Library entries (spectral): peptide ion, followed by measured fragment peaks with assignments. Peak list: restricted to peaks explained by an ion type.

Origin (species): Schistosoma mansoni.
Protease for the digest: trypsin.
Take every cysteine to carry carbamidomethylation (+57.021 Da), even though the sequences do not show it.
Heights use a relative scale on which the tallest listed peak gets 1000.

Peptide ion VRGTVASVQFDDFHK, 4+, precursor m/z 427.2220
mz[120.08]=1000 = b2-NH3++
mz[129.10]=773 = y1-H2O
mz[130.09]=541 = y1-NH3
mz[147.11]=777 = y1
mz[239.15]=274 = b2-NH3
mz[284.17]=151 = y2
mz[386.25]=474 = a4
mz[396.24]=255 = b4-H2O
mz[414.25]=528 = b4
mz[485.32]=466 = a5
mz[513.31]=739 = b5
mz[546.27]=261 = y4
mz[661.29]=290 = y5
mz[808.36]=741 = y6
mz[919.39]=516 = y7-NH3
mz[936.42]=128 = y7
ID confidence: very strong

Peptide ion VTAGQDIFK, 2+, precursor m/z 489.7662
mz[72.08]=1000 = Imm-V
mz[74.06]=135 = Imm-T
mz[84.04]=108 = Imm-Q-NH3
mz[84.08]=253 = Imm-K-NH3
mz[86.10]=782 = Imm-L/I
mz[88.04]=47 = Imm-D
mz[101.07]=118 = Imm-Q
mz[120.08]=711 = Imm-F
mz[130.09]=116 = y1-NH3
mz[147.11]=212 = y1
mz[173.13]=342 = a2
mz[183.11]=158 = b2-H2O
mz[201.12]=157 = b2
mz[294.18]=176 = y2
mz[301.11]=138 = int(GQD)
mz[372.15]=186 = int(AGQD)
mz[407.26]=51 = y3
mz[457.24]=56 = b5
mz[522.29]=85 = y4
mz[707.37]=130 = y6
mz[778.41]=126 = y7
mz[879.46]=45 = y8
ID confidence: very strong